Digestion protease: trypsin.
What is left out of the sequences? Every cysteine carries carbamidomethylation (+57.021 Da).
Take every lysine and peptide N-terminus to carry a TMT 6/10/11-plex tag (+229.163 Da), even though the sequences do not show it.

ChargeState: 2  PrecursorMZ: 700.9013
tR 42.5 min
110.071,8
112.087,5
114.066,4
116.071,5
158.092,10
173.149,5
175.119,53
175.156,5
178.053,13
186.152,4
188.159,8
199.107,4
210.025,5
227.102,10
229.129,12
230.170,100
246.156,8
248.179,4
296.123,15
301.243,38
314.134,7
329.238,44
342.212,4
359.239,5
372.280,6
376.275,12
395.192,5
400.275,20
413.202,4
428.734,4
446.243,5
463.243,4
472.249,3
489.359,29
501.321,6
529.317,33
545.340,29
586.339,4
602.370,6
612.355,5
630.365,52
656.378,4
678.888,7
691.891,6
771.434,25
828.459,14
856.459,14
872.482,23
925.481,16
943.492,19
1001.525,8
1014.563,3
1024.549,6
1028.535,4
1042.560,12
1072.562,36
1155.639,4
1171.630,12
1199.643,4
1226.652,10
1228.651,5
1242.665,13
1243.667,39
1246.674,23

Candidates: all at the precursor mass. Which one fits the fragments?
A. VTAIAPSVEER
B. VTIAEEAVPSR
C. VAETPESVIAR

VAETPESVIAR, candidate C. The b and y ion matches total 4 for A, 5 for B and 16 for C.

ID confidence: near certain
Annotation:
mz,ion
175.119,y(1)
246.156,y(2)
359.239,y(3)
545.340,y(5)
771.434,y(7)
872.482,y(8)
1001.525,y(9)
1072.562,y(10)
329.238,b(1)
400.275,b(2)
529.317,b(3)
630.365,b(4)
856.459,b(6)
943.492,b(7)
1042.560,b(8)
1155.639,b(9)
158.092,y(1)-NH3
229.129,y(2)-NH3
342.212,y(3)-NH3
612.355,b(4)-H2O
925.481,b(7)-H2O
1024.549,b(8)-H2O
301.243,a(1)
372.280,a(2)
501.321,a(3)
602.370,a(4)
828.459,a(6)
1014.563,a(8)
691.891,precursor-H2O^2
199.107,internal TP
227.102,internal PE
296.123,internal PES-H2O
314.134,internal PES
413.202,internal PESV
112.087,imm. R-NH3
230.170,tag ion